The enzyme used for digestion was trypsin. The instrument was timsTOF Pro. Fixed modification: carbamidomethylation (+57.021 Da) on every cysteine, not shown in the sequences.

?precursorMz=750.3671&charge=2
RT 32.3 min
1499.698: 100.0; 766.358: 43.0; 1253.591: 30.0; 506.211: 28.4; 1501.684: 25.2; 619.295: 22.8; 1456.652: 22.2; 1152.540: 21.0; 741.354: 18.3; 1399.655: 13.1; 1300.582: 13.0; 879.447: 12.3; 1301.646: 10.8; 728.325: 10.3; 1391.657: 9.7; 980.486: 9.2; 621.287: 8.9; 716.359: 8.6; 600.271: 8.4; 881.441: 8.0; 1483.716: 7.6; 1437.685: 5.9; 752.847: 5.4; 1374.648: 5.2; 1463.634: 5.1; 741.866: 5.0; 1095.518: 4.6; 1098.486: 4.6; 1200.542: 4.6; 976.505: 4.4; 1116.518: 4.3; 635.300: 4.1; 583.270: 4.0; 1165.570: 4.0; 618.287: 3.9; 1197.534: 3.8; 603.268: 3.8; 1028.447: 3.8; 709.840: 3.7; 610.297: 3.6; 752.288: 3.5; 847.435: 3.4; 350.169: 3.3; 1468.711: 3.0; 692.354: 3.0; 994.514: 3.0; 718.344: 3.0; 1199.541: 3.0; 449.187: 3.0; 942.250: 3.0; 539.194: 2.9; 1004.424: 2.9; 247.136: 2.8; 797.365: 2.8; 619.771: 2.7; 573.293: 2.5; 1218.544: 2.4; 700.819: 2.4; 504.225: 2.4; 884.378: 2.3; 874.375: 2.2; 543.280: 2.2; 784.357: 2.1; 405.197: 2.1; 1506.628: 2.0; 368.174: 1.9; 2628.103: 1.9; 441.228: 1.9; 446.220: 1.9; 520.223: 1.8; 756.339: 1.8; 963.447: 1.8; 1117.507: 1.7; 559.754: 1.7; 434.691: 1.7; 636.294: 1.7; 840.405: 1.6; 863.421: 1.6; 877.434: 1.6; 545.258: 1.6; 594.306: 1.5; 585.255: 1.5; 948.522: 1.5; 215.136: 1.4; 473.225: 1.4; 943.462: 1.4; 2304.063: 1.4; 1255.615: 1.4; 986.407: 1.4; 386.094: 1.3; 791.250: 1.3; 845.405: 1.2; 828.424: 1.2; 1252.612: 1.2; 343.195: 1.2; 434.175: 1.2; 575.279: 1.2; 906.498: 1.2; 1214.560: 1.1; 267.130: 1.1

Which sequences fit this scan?
VFTGDTLFIGGCGR, 0.99

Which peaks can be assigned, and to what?
449.187	y(4)
506.211	y(5)
619.295	y(6)
766.358	y(7)
879.447	y(8)
980.486	y(9)
1095.518	y(10)
1152.540	y(11)
1253.591	y(12)
700.819	y(13)^2
621.287	b(6)
881.441	b(8)
994.514	b(9)
963.447	y(9)-17
618.287	y(12)-18^2
603.268	b(6)-18
716.359	b(7)-18
863.421	b(8)-18
976.505	b(9)-18
741.354	precursor-18^2
741.866	precursor-17^2

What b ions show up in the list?
b6, b8 and b9.